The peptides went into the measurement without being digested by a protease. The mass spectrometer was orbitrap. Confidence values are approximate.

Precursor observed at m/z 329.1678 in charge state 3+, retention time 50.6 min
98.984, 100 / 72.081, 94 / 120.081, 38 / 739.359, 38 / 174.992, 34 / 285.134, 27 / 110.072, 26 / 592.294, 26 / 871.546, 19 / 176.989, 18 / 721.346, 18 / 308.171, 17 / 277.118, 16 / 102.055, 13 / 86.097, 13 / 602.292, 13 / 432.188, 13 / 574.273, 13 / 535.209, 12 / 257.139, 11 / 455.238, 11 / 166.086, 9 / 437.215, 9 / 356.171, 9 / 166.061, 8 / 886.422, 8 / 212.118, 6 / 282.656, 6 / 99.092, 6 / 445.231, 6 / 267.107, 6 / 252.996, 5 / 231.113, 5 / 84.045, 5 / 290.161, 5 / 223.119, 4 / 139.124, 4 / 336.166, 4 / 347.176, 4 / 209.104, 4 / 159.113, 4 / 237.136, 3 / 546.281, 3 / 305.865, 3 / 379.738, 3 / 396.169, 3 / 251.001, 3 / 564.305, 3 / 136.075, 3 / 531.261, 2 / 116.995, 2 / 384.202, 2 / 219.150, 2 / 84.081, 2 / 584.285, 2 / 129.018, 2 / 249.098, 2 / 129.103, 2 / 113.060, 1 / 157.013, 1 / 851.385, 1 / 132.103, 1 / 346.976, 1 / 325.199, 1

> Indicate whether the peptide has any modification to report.
No.

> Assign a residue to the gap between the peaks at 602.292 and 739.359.
Observed difference: 137.067. Matching residue: histidine (H). Residue mass: 137.059.

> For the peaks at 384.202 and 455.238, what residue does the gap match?
A difference of 71.036 is observed; it matches alanine (A), residue mass 71.037.

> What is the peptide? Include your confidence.
VFHAVHEF
Probability correct: 99%

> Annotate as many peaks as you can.
ion	m/z
y1+ +F	166.086
y3+ +HE	432.188
y4+ +V	531.261
y5+ +A	602.292
y6+ +H	739.359
y7+ +F	886.422
b3+ +VFH	384.202
b4+ +A	455.238
y2-H2O+	277.118
y5-H2O+	584.285
y6-H2O+	721.346
a2+	219.150
internal HAV	308.171
internal FHA	356.171
internal AVHE	437.215
internal HAVH	445.231
imm. V	72.081
imm. E-H2O	84.045
imm. E	102.055
imm. H	110.072
imm. F	120.081

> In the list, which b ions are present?
b3 and b4.

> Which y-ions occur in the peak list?
y1, y3, y4, y5, y6 and y7.

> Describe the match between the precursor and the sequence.
Theoretical m/z = 329.1679, thus error = -0.2 ppm.